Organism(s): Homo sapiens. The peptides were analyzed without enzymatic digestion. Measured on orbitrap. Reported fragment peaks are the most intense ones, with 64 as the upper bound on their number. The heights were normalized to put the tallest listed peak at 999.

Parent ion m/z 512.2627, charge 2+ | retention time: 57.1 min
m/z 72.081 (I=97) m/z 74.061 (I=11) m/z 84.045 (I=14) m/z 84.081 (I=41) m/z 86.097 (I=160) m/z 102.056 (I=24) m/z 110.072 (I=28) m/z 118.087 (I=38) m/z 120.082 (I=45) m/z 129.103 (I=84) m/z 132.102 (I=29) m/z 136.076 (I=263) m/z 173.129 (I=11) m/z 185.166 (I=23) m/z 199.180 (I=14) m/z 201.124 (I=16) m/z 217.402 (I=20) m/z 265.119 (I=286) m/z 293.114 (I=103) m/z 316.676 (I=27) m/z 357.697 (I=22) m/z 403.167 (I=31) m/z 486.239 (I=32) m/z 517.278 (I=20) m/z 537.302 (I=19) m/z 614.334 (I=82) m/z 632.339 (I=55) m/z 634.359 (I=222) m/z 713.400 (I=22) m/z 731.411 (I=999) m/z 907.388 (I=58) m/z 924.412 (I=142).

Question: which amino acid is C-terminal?
Residue: valine (V).

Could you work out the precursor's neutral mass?
1022.511 Da, which is the difference m/z − 1.00728 multiplied by 2.

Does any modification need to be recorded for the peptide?
No, none to report.

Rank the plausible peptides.
YEPPFGSKV [0.99]

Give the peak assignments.
| m/z | ion |
|---|---|
| 731.411 | y7 |
| 265.119 | a2 |
| 136.076 | imm(Y) |
| 634.359 | y6 |
| 293.114 | b2 |
| 72.081 | imm(V) |
| 614.334 | internal PPFGSK |
| 120.082 | imm(F) |
| 84.081 | imm(K-NH3) |
| 118.087 | y1 |
| 486.239 | internal PPFGS |
| 102.056 | imm(E) |
| 713.400 | y7-H2O |
| 357.697 | y7-NH3(2+) |
| 517.278 | internal PFGSK |
| 537.302 | y5 |
| 84.045 | imm(E-H2O) |

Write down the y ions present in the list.
y1, y5, y6 and y7.

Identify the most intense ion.
The identity of the m/z 731.411 peak is y7: the last 7 residues (PPFGSKV), charge 1+.

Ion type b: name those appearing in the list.
b2.

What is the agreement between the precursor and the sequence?
From the calculated m/z, 512.2609, an error of +3.5 ppm follows.